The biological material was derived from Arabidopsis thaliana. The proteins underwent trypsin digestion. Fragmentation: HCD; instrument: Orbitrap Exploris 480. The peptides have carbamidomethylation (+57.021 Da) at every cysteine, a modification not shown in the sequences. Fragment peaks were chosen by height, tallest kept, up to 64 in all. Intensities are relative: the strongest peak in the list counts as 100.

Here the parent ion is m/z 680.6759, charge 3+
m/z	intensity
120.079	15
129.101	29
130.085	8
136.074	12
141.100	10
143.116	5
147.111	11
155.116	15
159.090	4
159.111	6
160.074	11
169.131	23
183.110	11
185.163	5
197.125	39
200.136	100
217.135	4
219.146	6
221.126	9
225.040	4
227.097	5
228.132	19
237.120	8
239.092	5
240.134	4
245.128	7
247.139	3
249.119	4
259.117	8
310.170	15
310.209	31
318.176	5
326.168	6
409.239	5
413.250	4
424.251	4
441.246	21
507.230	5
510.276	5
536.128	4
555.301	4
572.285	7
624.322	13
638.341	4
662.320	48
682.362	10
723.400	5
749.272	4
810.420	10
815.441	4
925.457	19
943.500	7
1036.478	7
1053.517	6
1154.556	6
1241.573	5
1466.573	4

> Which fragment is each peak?
147.111 [y1 +K]; 310.170 [y2 +Y]; 409.239 [y3 +V]; 624.322 [y5 +NT]; 723.400 [y6 +V]; 810.420 [y7 +S]; 925.457 [y8 +D]; 1053.517 [y9 +Q]; 1154.556 [y10 +T]; 1241.573 [y11 +S]; 228.132 [b2 +NI]; 424.251 [b4 +PV]; 129.101 [y1-H2O]; 130.085 [y1-NH3]; 247.139 [y4-NH3++]; 1036.478 [y9-NH3]; 200.136 [a2]; 310.209 [internal IPV]; 441.246 [internal PVIM]; 572.285 [internal PVIMM]; 136.074 [imm. Y]

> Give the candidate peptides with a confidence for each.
{"NIPVIMMSTQDSVNTVYK": 0.99}

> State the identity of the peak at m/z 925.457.
Peak m/z 925.457 -> y8: the last 8 residues (DSVNTVYK), charge 1+.